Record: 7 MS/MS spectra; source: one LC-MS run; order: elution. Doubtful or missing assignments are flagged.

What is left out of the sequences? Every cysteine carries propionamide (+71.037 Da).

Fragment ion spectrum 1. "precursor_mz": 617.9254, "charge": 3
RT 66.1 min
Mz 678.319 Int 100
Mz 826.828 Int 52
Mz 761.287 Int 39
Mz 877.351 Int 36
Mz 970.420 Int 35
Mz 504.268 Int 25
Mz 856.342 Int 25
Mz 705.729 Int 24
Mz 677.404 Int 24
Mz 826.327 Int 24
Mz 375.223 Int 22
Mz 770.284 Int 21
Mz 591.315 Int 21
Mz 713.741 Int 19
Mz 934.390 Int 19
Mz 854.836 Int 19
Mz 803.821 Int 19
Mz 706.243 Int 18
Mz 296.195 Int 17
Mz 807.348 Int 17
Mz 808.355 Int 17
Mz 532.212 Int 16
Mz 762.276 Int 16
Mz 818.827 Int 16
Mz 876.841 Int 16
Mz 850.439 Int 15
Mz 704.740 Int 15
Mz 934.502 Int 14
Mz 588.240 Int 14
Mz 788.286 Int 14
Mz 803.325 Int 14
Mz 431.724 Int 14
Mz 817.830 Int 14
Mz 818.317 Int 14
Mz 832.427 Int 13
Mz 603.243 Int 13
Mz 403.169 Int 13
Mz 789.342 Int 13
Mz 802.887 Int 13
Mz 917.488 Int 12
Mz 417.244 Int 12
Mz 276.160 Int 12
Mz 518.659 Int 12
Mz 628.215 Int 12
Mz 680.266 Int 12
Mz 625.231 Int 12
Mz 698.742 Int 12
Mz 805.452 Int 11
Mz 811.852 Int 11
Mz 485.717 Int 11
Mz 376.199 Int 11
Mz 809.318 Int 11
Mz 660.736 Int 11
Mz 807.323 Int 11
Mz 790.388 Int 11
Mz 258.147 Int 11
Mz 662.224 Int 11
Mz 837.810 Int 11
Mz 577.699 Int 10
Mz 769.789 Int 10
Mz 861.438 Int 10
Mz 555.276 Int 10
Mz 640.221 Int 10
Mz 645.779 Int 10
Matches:
* VTLLDASEYECEVEK, carrying an iron(III) ion in place of three protons (+52.911 Da) at an undetermined site (good, 90%)
Observed mass: 1850.754 Da
Ion assignments:
| m/z | ion |
|---|---|
| 258.147 | y2-H2O |
| 276.160 | y2 |
| 296.195 | b3-H2O |
| 375.223 | y3 |
| 403.169 | int. CEV |
| 485.717 | y7++ |
| 504.268 | y4 |
| 532.212 | int. ECEV |
| 678.319 | y5 |
| 704.740 | y11-NH3++ |
| 769.789 | y12++ |
| 789.342 | y6-H2O |
| 807.348 | y6 |
| 808.355 | y6 M+1 |
| 826.327 | y13++ |
| 876.841 | y14++ |
| 970.420 | y7 |

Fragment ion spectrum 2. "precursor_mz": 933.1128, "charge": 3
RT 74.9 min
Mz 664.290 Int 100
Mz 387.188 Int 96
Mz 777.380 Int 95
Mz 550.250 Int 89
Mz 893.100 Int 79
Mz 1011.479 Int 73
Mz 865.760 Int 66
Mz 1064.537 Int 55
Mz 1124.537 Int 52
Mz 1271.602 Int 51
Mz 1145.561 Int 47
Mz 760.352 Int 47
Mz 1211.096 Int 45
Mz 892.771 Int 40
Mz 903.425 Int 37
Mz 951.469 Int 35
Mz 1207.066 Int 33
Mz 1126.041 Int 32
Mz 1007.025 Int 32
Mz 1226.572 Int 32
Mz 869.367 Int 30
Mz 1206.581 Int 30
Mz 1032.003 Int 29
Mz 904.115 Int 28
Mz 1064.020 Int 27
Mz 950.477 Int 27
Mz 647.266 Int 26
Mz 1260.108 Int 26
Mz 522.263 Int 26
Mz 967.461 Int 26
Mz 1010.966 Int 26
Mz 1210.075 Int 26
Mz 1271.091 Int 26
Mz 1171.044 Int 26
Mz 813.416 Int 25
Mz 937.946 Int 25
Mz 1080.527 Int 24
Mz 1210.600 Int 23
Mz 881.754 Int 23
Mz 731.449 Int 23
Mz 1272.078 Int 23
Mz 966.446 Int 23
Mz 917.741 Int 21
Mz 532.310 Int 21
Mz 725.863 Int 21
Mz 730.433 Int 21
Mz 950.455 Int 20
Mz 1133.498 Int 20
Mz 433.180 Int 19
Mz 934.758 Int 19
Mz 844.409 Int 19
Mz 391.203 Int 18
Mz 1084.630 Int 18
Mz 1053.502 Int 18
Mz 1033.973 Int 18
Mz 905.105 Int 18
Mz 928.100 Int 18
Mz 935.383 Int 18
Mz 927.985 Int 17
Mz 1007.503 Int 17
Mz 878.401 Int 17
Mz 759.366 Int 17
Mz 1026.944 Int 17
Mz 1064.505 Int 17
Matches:
* SAVEYNIFEGM[Dioxidation]ECHGSPLVVISQGK (tentative, 40%)
Observed mass: 2796.317 Da
Ion assignments:
| m/z | ion |
|---|---|
| 387.188 | b4 |
| 532.310 | y5 |
| 550.250 | b5 |
| 647.266 | b6-NH3 |
| 664.290 | b6 |
| 730.433 | y7 |
| 759.366 | b7-H2O |
| 760.352 | b7-NH3 |
| 777.380 | b7 |
| 844.409 | y15++ |
| 1010.966 | y18++ |
| 1053.502 | b9 |
| 1084.630 | y11 |
| 1124.537 | y20++ |
| 1133.498 | b20++ |

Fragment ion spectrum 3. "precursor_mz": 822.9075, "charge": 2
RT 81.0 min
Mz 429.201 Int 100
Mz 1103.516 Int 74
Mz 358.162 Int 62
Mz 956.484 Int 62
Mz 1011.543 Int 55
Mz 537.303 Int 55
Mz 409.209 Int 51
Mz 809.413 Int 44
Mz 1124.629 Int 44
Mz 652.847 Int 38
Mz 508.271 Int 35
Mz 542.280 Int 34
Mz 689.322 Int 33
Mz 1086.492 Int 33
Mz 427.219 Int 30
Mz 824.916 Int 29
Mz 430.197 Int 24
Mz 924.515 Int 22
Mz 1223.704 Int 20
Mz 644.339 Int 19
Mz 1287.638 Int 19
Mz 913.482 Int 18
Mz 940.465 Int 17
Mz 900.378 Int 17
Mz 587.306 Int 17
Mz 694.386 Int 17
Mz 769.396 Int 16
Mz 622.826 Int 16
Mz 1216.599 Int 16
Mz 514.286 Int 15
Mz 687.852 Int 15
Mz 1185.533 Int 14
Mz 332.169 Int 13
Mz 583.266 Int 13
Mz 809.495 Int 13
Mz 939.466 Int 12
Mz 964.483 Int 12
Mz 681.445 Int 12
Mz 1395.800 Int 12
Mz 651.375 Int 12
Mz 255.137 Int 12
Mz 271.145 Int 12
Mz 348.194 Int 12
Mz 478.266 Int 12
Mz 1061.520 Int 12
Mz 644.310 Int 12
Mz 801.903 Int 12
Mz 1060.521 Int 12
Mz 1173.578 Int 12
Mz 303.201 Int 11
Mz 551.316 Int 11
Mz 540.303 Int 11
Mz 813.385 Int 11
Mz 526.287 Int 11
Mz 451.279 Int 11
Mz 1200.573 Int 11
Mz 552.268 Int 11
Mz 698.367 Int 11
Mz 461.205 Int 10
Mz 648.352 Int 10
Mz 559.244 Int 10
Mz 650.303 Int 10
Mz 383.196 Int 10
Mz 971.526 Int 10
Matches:
* DLEALM[Oxidation]FDR[Deamidated]SFVGK (good, 90%)
Formula: C73H113N17O24S
Backbone bonds with an ion: 8 of 13
Observed mass: 1643.800 Da
Residues the ladder does not order: D1-E3, S10-F11, V12-K14
Ion assignments:
| m/z | ion |
|---|---|
| 303.201 | y3 |
| 358.162 | b3 |
| 429.201 | b4 |
| 461.205 | int. EALM[Oxidation] |
| 514.286 | a5 |
| 537.303 | y5 |
| 542.280 | b5 |
| 552.268 | y9++ |
| 689.322 | b6 |
| 694.386 | y6 |
| 809.413 | y7 |
| 956.484 | y8 |
| 1086.492 | y9-NH3 |
| 1103.516 | y9 |
| 1216.599 | y10 |
| 1287.638 | y11 |

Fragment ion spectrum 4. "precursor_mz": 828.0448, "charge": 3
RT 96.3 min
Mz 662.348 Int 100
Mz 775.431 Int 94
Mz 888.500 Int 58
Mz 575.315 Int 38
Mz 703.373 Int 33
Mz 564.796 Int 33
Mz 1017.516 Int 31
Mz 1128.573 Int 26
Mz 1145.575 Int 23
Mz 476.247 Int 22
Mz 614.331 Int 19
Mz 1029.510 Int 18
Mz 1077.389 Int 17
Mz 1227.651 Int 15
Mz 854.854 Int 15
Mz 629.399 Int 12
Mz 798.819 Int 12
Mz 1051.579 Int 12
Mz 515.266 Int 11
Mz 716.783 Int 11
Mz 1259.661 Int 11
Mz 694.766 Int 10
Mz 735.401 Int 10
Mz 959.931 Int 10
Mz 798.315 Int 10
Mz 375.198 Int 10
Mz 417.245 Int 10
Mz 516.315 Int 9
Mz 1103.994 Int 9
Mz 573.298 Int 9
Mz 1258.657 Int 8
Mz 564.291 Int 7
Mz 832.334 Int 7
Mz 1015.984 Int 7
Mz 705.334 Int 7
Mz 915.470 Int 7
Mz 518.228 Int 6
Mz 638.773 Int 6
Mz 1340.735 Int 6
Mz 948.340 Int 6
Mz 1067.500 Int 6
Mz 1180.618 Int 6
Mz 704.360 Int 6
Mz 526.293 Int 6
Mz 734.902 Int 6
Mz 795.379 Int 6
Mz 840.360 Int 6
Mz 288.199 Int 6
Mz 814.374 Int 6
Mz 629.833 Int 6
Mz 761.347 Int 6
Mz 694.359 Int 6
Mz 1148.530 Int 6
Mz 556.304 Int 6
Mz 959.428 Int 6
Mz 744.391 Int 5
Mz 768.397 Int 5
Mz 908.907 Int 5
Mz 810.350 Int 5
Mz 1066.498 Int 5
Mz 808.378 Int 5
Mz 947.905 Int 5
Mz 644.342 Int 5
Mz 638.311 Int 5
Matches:
* TSYTLTDLEPGAEYIISVTAER with an iron(III) ion in place of three protons (+52.911 Da) (unlocalised) (tentative, 40%)
Observed mass: 2481.113 Da
Ion assignments:
| m/z | ion |
|---|---|
| 375.198 | y3 |
| 476.247 | y4 |
| 518.228 | int. PGAEY |
| 526.293 | y9++ |
| 575.315 | y5 |
| 644.342 | y6-H2O |
| 662.348 | y6 |
| 694.359 | y13-H2O++ |
| 703.373 | y13++ |
| 775.431 | y7 |
| 1051.579 | y9 |
| 1077.389 | b9 |
| 1180.618 | y10 |

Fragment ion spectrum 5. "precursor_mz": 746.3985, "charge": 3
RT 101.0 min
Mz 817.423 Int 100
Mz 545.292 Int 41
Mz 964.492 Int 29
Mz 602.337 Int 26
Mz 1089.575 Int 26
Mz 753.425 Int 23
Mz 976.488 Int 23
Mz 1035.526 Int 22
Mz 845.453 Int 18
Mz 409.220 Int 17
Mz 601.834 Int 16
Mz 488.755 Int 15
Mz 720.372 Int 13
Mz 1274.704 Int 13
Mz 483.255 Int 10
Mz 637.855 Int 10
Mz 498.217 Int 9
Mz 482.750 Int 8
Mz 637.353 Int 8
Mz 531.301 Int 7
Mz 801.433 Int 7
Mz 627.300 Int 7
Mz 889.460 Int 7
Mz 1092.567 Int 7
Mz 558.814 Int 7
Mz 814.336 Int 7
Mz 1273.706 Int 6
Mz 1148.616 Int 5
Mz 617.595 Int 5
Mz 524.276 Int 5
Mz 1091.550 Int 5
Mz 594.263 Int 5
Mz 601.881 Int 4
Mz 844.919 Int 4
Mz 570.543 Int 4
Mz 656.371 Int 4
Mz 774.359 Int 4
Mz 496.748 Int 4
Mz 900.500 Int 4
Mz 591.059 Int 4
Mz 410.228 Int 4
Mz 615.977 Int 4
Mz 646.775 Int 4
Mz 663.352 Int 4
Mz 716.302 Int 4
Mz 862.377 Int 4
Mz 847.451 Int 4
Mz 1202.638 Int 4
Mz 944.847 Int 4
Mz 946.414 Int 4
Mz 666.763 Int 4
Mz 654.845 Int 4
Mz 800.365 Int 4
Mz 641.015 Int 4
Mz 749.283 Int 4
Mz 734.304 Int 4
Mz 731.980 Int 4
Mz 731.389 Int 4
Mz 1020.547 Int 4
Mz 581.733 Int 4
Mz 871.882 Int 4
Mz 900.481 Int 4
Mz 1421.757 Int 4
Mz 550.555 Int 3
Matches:
* SPIHPDVVMLIAFPGDILM[Oxidation]R (good, 90%)
Formula: C102H165N25O27S2
Backbone bonds with an ion: 8 of 19
Observed mass: 2236.174 Da
Residues the ladder does not order: S1-V8, D16-R20
Ion assignments:
| m/z | ion |
|---|---|
| 409.220 | y7++ |
| 482.750 | y8++ |
| 488.755 | b9++ |
| 531.301 | y4-NH3 |
| 545.292 | b10++ |
| 601.834 | b11++ |
| 637.353 | b12++ |
| 637.855 | b12++ M+1 |
| 656.371 | y6-CH4SO |
| 663.352 | y5 |
| 720.372 | y6 |
| 753.425 | y7-CH4SO |
| 817.423 | y7 |
| 845.453 | b8 |
| 900.500 | y8-CH4SO |
| 964.492 | y8 |
| 976.488 | b9 |
| 1035.526 | y9 |
| 1089.575 | b10 |
| 1148.616 | y10 |
| 1273.706 | b12 |

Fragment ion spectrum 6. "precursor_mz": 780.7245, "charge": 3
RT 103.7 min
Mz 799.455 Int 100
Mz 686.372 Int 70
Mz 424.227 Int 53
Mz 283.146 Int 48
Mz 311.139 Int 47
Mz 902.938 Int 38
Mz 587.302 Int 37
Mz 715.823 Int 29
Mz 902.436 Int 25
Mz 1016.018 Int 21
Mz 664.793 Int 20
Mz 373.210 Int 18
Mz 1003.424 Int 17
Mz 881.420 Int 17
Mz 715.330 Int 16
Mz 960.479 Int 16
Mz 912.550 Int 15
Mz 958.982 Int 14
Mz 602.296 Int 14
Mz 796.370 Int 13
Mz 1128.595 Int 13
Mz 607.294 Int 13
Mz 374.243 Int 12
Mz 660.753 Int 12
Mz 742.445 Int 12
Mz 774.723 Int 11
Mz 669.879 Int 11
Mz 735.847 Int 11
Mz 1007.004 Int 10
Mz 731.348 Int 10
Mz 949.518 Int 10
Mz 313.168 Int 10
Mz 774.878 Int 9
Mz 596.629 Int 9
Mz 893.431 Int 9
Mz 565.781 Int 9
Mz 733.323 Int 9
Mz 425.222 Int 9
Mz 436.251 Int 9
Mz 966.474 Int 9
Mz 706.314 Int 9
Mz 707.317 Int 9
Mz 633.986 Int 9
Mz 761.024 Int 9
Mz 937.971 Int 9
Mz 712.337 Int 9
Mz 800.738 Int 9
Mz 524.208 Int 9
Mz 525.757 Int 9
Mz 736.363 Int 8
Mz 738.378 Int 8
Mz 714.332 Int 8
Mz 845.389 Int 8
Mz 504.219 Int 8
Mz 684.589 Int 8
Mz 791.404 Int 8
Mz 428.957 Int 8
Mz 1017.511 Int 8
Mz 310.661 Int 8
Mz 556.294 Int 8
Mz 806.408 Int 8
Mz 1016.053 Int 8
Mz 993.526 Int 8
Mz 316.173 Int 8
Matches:
* YFILPDSLPLDTLLVDVEPK plus an iron(III) ion in place of three protons (+52.911 Da), site not determined (good, 90%)
Observed mass: 2339.152 Da
Ion assignments:
| m/z | ion |
|---|---|
| 283.146 | a2 |
| 311.139 | b2 |
| 373.210 | y3 |
| 374.243 | int. FIL |
| 424.227 | b3 |
| 556.294 | y10-NH3++ |
| 587.302 | y5 |
| 669.879 | y12++ |
| 686.372 | y6 |
| 774.723 | prec-H2O+++ |
| 799.455 | y7 |
| 845.389 | y15-NH3++ |
| 893.431 | y16-H2O++ |
| 902.436 | y16++ |
| 902.938 | y16++ M+1 |
| 912.550 | y8 |
| 958.982 | y17++ |
| 1007.004 | y18-NH3++ |
| 1128.595 | y10 |

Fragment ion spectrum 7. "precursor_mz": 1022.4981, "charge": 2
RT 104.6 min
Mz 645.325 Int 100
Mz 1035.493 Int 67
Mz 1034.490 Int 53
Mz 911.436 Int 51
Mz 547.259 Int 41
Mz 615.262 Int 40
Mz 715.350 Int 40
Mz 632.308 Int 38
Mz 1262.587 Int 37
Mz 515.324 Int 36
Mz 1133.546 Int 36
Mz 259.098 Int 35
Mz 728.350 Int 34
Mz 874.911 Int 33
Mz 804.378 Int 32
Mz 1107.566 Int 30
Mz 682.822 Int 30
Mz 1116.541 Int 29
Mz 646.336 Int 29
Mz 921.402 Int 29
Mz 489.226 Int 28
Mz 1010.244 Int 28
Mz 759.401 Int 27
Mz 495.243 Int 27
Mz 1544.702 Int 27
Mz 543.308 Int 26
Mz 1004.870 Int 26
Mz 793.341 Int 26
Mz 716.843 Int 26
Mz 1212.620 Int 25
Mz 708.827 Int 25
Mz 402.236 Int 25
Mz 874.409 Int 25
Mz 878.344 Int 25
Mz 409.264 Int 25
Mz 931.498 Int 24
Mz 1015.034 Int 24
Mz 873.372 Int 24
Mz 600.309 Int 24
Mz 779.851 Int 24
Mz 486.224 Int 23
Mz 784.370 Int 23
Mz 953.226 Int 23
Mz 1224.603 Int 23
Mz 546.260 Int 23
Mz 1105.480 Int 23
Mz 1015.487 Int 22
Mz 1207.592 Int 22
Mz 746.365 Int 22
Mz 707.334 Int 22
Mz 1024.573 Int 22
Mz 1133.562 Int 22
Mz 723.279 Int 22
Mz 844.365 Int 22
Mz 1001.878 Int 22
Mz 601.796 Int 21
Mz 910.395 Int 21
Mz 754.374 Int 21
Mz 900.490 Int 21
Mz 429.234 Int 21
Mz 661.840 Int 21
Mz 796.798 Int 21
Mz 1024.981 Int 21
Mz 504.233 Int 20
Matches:
* MVDSLVEM[Oxidation]LVETSDLSIF (fair, 75%)
Observed mass: 2042.982 Da
Ion assignments:
| m/z | ion |
|---|---|
| 546.260 | b5 |
| 645.325 | b6 |
| 911.436 | y8 |
| 921.402 | b8 |
| 1034.490 | b9 |
| 1035.493 | b9 M+1 |
| 1133.562 | b10 |
| 1262.587 | b11 |

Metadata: The sample under study is from Homo sapiens. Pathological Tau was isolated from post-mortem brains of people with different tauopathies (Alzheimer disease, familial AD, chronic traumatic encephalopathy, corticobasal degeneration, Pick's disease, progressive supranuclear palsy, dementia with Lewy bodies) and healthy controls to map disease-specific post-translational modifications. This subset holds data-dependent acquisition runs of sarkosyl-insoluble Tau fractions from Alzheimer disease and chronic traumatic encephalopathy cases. Recorded for this sample: material: cerebral cortex; clinical group: chronic traumatic encephalopathy; extract: sarkosyl-insoluble fraction. The protease here was trypsin. Spectra were acquired on timsTOF Pro.